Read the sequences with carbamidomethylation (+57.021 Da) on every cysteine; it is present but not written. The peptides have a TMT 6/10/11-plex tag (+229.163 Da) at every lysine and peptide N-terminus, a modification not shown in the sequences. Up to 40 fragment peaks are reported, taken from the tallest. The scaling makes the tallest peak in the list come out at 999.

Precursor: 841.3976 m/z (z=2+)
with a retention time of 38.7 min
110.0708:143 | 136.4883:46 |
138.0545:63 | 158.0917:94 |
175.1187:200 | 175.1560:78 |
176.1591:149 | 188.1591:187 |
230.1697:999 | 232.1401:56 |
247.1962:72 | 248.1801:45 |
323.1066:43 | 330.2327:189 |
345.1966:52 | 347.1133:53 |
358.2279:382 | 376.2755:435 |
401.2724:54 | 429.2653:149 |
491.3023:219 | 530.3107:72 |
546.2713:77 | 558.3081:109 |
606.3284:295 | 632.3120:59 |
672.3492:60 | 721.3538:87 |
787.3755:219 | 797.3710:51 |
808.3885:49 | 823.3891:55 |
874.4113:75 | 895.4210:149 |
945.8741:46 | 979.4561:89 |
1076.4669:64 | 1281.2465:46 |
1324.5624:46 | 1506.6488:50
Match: QAENDSSN[+0.9840]DDK, 0.99
Modifications: deamidation on N8
Formula: C61[13C]8H110N16[15N]2O30
Calculated mass: 1680.7844 Da
Mass error: -2.2 ppm
Bond coverage: 10 of 10
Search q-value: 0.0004
Protein match: Serrate RNA effector molecule homolog (SRRT, Q9BXP5)
Protein's organism: Homo sapiens
Neutral mass: 1680.781 Da
Identified fragments: 376.2755 y(1), 491.3023 y(2), 606.3284 y(3), 721.3538 y(4), 808.3885 y(5), 895.4210 y(6), 1324.5624 y(10), 358.2279 b(1), 429.2653 b(2), 558.3081 b(3), 672.3492 b(4), 787.3755 b(5), 874.4113 b(6), 1076.4669 b(8), 330.2327 a(1), 401.2724 a(2), 530.3107 a(3), 230.1697 cleaved tag

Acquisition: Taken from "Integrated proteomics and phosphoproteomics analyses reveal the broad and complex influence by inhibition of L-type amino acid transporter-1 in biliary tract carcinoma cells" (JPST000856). Source species: Homo sapiens. Experimental condition: strain: KKU-100; material: biliary tract cancer cells; extract: whole proteome. The enzyme used for digestion was trypsin. Instrument for these spectra: Q Exactive.